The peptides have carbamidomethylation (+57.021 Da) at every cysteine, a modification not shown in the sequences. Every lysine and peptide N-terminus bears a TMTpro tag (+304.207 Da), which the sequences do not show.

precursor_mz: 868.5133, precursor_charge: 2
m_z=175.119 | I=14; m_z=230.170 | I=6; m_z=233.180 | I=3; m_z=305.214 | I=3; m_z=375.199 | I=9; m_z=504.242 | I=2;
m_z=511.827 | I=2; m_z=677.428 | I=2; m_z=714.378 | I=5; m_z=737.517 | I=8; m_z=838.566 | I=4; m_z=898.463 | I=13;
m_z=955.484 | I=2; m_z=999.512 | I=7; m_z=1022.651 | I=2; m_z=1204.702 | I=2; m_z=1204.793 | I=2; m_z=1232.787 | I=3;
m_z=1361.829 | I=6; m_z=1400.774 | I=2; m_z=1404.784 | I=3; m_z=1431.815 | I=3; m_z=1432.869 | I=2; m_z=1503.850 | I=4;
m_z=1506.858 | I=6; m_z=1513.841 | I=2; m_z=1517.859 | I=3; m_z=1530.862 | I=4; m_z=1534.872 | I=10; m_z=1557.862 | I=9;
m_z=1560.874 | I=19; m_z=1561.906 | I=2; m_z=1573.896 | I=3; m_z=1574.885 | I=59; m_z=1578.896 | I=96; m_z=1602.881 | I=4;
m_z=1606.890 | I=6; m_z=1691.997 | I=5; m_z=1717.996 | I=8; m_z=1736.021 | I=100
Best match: KTPSPIEAER
Probability: 0.99
Monoisotopic mass: 1735.0125 Da
Intensity explained: 41%
Taxon: Homo sapiens
Order not shown by the fragments: P3-S4, P5-I6
Peaks accounted for:
| m/z | ion |
|---|---|
| 175.119 | y(1) |
| 305.214 | cleaved tag |
| 375.199 | y(3) |
| 504.242 | y(4) |
| 714.378 | y(6) |
| 737.517 | b(1) |
| 838.566 | b(2) |
| 898.463 | y(8) |
| 999.512 | y(9) |
| 1022.651 | b(4) |
| 1204.793 | a(6) |
| 1232.787 | b(6) |
| 1361.829 | b(7) |
| 1432.869 | b(8) |
| 1561.906 | b(9) |
| 1736.021 | parent |

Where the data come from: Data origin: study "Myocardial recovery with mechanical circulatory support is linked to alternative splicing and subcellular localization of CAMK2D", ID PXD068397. Taxonomy: Homo sapiens. Proteolytic enzyme: trypsin. Analysis was carried out on Q Exactive HF-X. Note that fragments of known charge are reported as if singly charged.